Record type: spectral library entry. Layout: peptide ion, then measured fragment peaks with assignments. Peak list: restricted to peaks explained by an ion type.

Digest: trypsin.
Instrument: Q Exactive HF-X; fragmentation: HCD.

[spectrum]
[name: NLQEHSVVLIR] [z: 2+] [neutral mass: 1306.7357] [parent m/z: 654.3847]
101.073, int 36 [imm Q]
110.073, int 75 [imm H]
175.121, int 49 [y1]
200.142, int 100 [a2]
228.137, int 37 [b2]
356.197, int 31 [b3]
401.292, int 19 [y3]
412.264, int 23 [y7++]
485.242, int 15 [b4]
500.361, int 19 [y4]
531.814, int 27 [y9-H2O++]
532.303, int 44 [y9-NH3++]
540.819, int 26 [y9++]
597.363, int 26 [y10++]
599.431, int 20 [y5]
622.302, int 11 [b5]
645.872, int 54 [parent-NH3++]
686.465, int 61 [y6]
823.526, int 70 [y7]
952.571, int 72 [y8]
1080.630, int 50 [y9]
Confidence in the match: 99%